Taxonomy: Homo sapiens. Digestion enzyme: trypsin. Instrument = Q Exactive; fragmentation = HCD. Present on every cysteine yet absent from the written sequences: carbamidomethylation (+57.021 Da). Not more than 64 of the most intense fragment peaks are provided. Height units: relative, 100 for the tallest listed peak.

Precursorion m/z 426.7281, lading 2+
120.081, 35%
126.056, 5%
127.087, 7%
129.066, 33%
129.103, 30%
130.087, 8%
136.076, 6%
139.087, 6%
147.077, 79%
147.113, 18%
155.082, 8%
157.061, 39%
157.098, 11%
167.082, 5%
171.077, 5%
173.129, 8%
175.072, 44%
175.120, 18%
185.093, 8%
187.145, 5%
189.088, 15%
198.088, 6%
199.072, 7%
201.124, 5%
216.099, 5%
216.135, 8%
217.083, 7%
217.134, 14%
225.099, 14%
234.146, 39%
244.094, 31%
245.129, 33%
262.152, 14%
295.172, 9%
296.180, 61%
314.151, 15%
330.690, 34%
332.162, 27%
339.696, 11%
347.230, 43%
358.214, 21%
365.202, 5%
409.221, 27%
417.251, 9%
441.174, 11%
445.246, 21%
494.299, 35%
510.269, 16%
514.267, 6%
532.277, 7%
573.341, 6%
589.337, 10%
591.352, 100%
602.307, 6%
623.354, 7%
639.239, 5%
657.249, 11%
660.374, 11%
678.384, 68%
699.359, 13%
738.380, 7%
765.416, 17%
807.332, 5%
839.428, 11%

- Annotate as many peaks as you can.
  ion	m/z
imm(F)	120.08
y1-H2O	129.10
y1-NH3	130.09
a2	147.08
y1	147.11
b2-H2O	157.06
internal SP-CO	157.10
internal SP-H2O	167.08
internal LS-CO	173.13
b2	175.07
internal SP	185.09
internal LS	201.12
y2-H2O	216.14
internal PF-CO	217.13
y2	234.15
b3-H2O	244.09
internal PF	245.13
y5^2+	296.18
internal SPF-H2O	314.15
y6-H2O^2+	330.69
internal SPF	332.16
y6^2+	339.70
y3	347.23
internal PFL	358.21
internal SPFL	445.25
y4	494.30
y5-H2O	573.34
y5	591.35
y6-H2O	660.37
y6	678.38
y7	765.42

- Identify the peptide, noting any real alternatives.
  #1 SSSPFLSK 99%

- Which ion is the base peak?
  m/z 591.352 corresponds to y5, i.e. the last 5 residues (PFLSK), charge 1+.